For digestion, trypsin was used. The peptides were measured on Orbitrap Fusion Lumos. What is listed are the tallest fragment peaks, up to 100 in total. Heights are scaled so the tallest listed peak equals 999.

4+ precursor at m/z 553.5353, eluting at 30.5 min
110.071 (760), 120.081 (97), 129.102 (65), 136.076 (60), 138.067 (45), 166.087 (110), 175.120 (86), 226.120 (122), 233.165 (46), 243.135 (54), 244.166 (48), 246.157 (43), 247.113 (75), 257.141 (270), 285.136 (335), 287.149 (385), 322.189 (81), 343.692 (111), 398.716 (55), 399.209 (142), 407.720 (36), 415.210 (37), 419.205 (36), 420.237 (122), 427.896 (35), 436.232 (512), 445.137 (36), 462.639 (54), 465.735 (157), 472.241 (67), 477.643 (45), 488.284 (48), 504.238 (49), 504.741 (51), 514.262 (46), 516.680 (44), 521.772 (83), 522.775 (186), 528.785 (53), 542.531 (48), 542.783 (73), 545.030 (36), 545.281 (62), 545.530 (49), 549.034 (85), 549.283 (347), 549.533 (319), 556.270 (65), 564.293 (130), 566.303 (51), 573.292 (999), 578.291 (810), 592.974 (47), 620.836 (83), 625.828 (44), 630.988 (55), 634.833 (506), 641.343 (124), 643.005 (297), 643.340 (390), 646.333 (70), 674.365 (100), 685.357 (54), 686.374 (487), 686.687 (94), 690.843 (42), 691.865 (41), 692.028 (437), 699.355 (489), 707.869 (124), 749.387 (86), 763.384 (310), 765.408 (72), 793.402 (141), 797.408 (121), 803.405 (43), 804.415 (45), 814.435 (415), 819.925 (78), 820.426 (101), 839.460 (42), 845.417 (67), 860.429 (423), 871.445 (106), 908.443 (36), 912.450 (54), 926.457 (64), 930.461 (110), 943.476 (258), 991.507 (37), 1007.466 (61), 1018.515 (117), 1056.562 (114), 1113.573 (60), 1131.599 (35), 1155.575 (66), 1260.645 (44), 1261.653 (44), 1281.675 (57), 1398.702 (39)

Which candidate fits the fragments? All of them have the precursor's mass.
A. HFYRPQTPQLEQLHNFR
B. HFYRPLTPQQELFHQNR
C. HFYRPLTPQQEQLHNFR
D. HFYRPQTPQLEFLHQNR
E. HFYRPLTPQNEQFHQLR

A, which is HFYRPQTPQLEQLHNFR.

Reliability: very strong, 99%
Ion assignments:
110.071  imm(H)
120.081  imm(F)
136.076  imm(Y)
175.120  y1
226.120  internal PQ
243.135  internal LE
257.141  a2
285.136  b2
287.149  y4 2+
322.189  y2
343.692  y5 2+
399.209  y6-NH3 2+
407.720  y6 2+
415.210  b6 2+
419.205  y3-NH3
427.896  y10 3+
436.232  y3
465.735  b7 2+
472.241  y7 2+
514.262  b8 2+
528.785  y8 2+
549.034  p-H2O 4+
549.283  p-NH3 4+
549.533  p-NH3 4+ 13C
556.270  y4-NH3
564.293  internal FYRP
573.292  y4
578.291  b9 2+
625.828  b10-H2O 2+
634.833  b10 2+
641.343  y10 2+
643.005  y15 3+
643.340  y15 3+ 13C
686.374  y5
690.843  b11-NH3 2+
691.865  y11 2+
692.028  y16 3+
699.355  b11 2+
763.384  b12 2+
797.408  y6-NH3
804.415  y13 2+
814.435  y6
819.925  b13 2+
820.426  b13 2+ 13C
912.450  b7-H2O
926.457  y7-NH3
930.461  b7
943.476  y7
1056.562  y8
1155.575  b9
1281.675  y10